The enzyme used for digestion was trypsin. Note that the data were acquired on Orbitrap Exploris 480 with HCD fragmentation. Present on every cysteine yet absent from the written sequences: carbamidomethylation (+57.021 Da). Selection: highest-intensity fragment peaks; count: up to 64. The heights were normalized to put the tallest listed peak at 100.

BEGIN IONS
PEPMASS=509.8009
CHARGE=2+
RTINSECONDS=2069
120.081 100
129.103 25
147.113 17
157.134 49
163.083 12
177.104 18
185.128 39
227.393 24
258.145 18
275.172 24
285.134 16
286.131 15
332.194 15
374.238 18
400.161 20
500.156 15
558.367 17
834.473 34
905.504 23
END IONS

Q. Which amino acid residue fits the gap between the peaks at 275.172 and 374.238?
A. For a gap of 99.066, the match is valine (V), with residue mass 99.068.

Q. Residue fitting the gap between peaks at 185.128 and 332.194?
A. The step is 147.066; phenylalanine (F) has residue mass 147.068 and matches it.

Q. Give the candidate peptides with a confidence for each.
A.
- IAFEAIVQK, 99%

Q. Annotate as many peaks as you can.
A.
  147.11 y1
  275.17 y2
  374.24 y3
  558.37 y5
  834.47 y7
  905.50 y8
  185.13 b2
  332.19 b3
  129.10 y1-H2O
  258.15 y2-NH3
  157.13 a2
  120.08 immonium F

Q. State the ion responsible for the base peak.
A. Peak m/z 120.081 -> immonium F: the immonium ion of phenylalanine.